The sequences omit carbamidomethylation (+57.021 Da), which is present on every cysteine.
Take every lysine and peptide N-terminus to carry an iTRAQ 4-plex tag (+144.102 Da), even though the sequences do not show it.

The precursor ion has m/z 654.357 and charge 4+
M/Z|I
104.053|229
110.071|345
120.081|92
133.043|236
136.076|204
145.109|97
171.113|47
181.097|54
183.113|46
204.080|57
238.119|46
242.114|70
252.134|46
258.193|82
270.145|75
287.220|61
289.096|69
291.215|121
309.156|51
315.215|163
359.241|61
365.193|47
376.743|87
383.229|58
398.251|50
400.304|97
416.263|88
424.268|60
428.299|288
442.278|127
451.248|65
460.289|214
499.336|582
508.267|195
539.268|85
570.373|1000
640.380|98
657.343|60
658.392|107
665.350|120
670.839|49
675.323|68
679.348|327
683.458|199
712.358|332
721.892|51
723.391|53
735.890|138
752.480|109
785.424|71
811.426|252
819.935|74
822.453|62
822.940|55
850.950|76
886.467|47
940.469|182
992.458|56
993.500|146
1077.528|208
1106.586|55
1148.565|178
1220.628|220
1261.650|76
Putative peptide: GLIAAICAGPTALLAHEVGFGCK - 99%
Theoretical neutral mass: 2613.4015 Da; Intensity explained: 60%; Protein: Parkinson disease protein 7 homolog (Park7, Q99LX0); Taxon: Mus musculus; Order not shown by the fragments: G1-L2, G9-T11, A12-L13, G19-F20
Matched peaks:
y1: 291.215
y2: 451.248
y3: 508.267
y5: 712.358
y6: 811.426
y7: 940.469
y8: 1077.528
y8 2+: 539.268
y9: 1148.565
y10: 1261.650
y12 2+: 723.391
y15 2+: 850.950
y16 2+: 886.467
b2: 315.215
b3: 428.299
b4: 499.336
b5: 570.373
b6: 683.458
a2: 287.220
a3: 400.304
int PTA-H2O: 252.134
int PTA: 270.145
int CAG: 289.096
int PTAL: 383.229
immonium H: 110.071
immonium F: 120.081
immonium C(cam): 133.043
whole tag: 145.109

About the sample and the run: Species: Mus musculus. The sample: material: sperm; itraq mix: Cmtm4 knockout and wild type. The peptides result from digestion with trypsin. The mass spectrometer used for acquisition was Q Exactive.